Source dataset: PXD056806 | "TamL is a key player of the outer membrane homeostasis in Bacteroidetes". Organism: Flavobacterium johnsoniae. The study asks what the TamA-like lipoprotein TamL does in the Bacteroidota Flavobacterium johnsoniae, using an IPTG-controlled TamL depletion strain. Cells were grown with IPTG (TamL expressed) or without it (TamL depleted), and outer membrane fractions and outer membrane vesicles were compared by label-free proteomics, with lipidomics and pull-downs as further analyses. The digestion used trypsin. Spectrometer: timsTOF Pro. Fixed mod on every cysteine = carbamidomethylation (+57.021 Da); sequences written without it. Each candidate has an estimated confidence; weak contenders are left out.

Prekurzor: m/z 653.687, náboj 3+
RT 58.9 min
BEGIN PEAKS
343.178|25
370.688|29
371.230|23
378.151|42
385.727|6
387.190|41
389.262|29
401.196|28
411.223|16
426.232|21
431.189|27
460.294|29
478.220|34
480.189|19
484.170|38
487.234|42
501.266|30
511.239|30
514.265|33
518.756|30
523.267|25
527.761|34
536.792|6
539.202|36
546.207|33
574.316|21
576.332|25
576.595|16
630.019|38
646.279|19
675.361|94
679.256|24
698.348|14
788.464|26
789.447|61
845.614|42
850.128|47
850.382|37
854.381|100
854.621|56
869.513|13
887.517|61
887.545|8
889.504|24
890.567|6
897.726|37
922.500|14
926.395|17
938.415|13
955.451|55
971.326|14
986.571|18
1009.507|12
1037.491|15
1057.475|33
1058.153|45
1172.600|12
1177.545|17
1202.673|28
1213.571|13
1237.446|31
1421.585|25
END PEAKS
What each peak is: 574.316: y5, 675.361: y6, 788.464: y7, 887.517: y8, 986.571: y9, 371.230: y3-NH3, 385.727: y7-H2O^2, 869.513: y8-H2O, 411.223: b4-NH3, 854.381: b8-H2O, 955.451: b9-H2O
Possible identities:
  QTVVNESNTVVLTDAQLK - good
Elemental formula: C83H143N23O31
Monoisotopic mass: 1958.0320 Da
Intensity explained: 24%
Protein's organism: Flavobacterium johnsoniae
Neutral mass: 1958.039 Da
Order not fixed by the main ion series: Q1-T9, D14-K18